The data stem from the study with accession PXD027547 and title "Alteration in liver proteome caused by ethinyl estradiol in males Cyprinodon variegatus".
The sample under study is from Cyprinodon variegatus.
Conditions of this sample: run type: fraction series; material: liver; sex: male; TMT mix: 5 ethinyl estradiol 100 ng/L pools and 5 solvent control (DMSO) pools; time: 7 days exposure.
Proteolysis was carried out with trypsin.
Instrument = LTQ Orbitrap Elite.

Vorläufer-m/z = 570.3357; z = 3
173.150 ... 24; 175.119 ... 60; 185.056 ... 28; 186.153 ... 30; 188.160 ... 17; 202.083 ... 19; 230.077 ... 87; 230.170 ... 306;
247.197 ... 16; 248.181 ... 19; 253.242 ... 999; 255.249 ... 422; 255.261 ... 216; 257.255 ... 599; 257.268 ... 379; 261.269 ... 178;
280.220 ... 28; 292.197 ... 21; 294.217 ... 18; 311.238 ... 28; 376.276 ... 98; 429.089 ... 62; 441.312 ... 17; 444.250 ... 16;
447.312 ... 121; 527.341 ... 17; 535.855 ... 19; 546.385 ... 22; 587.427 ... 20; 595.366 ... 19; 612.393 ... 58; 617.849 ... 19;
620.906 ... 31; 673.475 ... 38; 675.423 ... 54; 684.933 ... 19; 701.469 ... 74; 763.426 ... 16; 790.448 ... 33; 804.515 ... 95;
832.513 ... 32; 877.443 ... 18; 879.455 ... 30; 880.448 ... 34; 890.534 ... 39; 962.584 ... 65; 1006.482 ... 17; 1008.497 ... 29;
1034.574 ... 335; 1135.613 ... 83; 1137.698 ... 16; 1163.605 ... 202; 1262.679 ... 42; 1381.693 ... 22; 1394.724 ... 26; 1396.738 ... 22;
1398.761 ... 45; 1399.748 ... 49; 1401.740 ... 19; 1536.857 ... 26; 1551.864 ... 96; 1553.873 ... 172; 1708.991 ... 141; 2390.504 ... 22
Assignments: 376.28 = y1; 447.31 = y2; 546.39 = y3; 675.42 = y4; 790.45 = y5; 587.43 = b1; 294.22 = b1(2+); 701.47 = b2; 832.51 = b3; 1034.57 = b5; 1163.61 = b6; 1262.68 = b7; 673.48 = a2; 804.52 = a3; 1135.61 = a6; 1708.99 = prec; 230.17 = whole tag
Best candidate: (+229.16)-K(+229.16)NMSDEVAK(+229.16) (prob. 99%)
Modified residues: a TMT 6/10/11-plex tag on the N-terminus, a TMT 6/10/11-plex tag on K1 and a TMT 6/10/11-plex tag on K9 | Chemical formula: C65[13C]12H132N15[15N]3O22S | Precursor error: +3.2 ppm | Backbone bonds with an ion: 8 of 8 | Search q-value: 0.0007 | From protein: ATP synthase-coupling factor 6, mitochondrial (A0A3Q2EEA9) | Organism: Cyprinodon variegatus | Termini: one end was not made by the enzyme | Stretches of unproven order: none